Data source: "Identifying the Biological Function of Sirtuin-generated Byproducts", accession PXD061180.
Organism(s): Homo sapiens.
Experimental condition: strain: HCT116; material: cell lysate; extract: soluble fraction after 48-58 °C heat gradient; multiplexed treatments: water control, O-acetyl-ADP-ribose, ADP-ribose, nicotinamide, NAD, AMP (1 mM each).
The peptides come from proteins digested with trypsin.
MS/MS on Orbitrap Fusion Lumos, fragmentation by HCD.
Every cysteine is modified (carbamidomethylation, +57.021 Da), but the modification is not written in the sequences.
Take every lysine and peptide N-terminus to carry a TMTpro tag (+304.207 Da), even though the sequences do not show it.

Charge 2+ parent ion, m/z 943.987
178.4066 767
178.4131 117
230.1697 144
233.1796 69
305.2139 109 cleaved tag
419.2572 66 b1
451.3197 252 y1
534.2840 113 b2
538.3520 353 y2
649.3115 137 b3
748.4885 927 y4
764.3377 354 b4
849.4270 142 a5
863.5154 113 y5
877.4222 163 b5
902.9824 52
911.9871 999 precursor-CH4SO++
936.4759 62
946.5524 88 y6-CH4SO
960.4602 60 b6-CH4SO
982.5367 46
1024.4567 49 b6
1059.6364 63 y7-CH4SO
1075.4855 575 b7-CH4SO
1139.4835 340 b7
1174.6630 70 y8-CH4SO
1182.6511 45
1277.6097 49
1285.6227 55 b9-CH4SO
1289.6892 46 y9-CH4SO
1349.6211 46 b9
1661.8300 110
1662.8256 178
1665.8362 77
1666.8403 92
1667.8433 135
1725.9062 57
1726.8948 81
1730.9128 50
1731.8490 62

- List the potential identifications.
  NDDDIM[Oxidation]DPISK, secure

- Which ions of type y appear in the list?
  y1, y2, y4 and y5.

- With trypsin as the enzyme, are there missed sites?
  The peptide contains none.